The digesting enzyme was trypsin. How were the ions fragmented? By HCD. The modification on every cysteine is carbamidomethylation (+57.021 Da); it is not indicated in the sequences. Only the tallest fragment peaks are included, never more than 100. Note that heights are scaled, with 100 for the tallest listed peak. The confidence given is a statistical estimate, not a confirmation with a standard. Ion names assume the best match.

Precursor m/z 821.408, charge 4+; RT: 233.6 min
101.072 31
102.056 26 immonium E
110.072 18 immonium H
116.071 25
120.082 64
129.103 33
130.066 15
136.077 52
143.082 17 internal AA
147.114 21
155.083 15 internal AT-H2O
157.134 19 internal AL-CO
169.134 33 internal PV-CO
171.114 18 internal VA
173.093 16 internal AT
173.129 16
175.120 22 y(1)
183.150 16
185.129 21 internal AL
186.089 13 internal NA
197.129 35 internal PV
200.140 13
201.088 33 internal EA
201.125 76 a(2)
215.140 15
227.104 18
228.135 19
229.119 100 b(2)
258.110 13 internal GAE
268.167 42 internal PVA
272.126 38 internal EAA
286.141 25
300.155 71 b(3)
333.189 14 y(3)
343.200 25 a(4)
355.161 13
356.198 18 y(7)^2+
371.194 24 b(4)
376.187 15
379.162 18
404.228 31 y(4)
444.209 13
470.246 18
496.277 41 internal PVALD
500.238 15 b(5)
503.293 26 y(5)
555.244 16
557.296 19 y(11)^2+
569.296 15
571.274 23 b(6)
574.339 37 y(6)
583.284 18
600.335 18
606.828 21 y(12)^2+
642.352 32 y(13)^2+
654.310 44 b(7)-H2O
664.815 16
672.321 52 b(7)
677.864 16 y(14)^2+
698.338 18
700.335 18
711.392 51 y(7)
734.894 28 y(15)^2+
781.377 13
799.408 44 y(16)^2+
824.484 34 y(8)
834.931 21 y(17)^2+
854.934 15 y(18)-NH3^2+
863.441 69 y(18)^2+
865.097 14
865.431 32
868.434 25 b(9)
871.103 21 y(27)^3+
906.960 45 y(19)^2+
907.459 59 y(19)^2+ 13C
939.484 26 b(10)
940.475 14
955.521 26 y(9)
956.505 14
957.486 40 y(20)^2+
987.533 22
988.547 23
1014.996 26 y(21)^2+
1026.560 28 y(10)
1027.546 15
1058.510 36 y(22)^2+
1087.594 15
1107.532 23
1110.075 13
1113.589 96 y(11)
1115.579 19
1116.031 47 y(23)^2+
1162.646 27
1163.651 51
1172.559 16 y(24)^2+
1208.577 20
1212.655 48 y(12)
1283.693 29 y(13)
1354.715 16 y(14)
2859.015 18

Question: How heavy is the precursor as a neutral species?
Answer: 3281.603 Da, which is the difference m/z − 1.00728 multiplied by 4.

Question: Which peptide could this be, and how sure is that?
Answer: VEAAEATPVALDSDTSGAENAAVSAMLHAVAASR
Probability correct: 0.99

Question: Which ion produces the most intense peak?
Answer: You are looking at b(2) at m/z 229.119, which corresponds to the first 2 residues (VE), charge 1+.

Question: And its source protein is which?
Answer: Coiled-coil domain-containing protein 97 (CCDC97, Q96F63), residues 41 to 74.

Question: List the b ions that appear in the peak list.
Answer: b2, b3, b4, b5, b6, b7, b9 and b10.

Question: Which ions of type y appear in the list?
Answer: y1, y3, y4, y5, y6, y7, y8, y9, y10, y11, y12, y13, y14, y15, y16, y17, y18, y19, y20, y21, y22, y23, y24 and y27.